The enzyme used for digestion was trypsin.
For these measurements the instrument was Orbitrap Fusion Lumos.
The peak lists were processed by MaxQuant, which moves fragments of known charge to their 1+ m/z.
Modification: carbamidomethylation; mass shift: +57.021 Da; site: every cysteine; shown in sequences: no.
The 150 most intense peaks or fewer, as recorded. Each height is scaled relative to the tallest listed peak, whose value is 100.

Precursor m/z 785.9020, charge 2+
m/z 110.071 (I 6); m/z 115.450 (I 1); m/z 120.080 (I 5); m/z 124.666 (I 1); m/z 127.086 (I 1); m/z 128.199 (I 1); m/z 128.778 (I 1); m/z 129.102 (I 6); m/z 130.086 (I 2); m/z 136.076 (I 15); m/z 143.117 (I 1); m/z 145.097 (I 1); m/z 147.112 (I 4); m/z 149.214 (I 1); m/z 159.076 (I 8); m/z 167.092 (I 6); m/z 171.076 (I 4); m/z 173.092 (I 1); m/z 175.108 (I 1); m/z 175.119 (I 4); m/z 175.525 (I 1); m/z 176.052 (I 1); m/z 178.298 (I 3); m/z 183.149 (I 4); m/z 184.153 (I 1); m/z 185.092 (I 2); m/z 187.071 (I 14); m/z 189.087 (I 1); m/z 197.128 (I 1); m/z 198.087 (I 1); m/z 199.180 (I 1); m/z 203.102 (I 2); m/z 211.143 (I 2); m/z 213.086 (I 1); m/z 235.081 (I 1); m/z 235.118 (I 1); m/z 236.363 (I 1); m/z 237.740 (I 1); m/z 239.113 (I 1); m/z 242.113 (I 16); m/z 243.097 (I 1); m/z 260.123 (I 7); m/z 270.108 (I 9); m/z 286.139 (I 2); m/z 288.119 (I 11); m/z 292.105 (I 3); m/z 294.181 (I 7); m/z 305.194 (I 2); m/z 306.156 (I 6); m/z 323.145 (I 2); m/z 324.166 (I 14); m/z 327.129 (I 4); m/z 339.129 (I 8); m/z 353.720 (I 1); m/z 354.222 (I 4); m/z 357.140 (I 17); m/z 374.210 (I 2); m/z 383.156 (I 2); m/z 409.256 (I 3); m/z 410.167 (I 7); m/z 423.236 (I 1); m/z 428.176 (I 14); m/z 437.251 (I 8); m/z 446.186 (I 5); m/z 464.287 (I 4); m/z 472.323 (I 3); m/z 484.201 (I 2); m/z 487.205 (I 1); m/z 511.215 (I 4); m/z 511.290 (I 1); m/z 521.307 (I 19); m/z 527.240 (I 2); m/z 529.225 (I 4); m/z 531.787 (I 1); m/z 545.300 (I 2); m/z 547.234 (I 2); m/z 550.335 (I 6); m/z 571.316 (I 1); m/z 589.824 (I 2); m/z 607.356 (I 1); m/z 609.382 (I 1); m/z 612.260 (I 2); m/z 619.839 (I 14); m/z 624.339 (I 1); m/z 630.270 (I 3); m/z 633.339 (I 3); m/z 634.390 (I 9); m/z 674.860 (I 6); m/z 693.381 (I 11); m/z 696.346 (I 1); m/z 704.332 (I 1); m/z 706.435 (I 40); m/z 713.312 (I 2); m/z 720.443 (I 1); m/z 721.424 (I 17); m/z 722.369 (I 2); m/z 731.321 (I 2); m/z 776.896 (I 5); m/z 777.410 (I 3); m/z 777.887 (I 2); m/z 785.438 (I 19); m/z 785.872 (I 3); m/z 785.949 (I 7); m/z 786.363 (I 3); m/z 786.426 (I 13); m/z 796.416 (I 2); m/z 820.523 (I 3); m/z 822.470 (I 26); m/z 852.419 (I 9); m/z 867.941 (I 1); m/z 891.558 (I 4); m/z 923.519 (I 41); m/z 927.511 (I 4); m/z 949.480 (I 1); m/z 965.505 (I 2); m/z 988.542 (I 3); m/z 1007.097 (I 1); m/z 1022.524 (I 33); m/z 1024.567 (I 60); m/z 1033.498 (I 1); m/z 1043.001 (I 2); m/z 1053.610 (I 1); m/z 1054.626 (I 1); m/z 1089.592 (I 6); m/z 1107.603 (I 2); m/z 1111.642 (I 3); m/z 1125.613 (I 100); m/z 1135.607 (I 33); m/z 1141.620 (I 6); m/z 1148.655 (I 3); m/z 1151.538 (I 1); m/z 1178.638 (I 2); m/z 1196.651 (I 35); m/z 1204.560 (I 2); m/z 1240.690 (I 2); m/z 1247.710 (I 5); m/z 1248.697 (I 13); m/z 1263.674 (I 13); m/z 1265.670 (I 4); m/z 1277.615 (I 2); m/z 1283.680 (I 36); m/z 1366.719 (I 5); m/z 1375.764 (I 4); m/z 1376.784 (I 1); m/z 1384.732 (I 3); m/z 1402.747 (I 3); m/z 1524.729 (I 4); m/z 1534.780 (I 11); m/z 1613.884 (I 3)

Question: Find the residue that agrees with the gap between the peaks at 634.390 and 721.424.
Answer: Gap of 87.034 observed, consistent with residue mass 87.032 for serine (S).

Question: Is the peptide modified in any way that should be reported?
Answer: Nope.

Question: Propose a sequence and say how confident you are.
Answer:
1. DATSATTTTSLGGLFK - 99%

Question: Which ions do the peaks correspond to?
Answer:
120.080 imm(F)
129.102 y1-H2O
130.086 y1-NH3
145.097 internal AT-CO
147.112 y1
159.076 a2
171.076 internal TS-H2O
173.092 internal AT
175.108 internal TT-CO
185.092 internal TT-H2O
187.071 b2
189.087 internal TS
203.102 internal TT
260.123 a3
270.108 b3-H2O
288.119 b3
294.181 y2
357.140 b4-H2O
428.176 b5-H2O
446.186 b5
464.287 y4
521.307 y5
529.225 b6-H2O
547.234 b6
589.824 y12-H2O++
630.270 b7-H2O
633.339 y13-H2O++
634.390 y6
721.424 y7
731.321 b8-H2O
776.896 prec-H2O++
822.470 y8
923.519 y9
1024.567 y10
1107.603 y11-H2O
1125.613 y11
1178.638 y12-H2O
1196.651 y12
1265.670 y13-H2O
1277.615 b14
1283.680 y13
1366.719 y14-H2O
1384.732 y14

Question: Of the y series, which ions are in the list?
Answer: y1, y2, y4, y5, y6, y7, y8, y9, y10, y11, y12, y13 and y14.

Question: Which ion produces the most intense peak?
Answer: m/z 1125.613 is identified as y11, representing the last 11 residues (TTTTSLGGLFK), charge 1+.

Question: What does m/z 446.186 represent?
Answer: Peak at m/z 446.186, assigned b5: the first 5 residues (DATSA), charge 1+.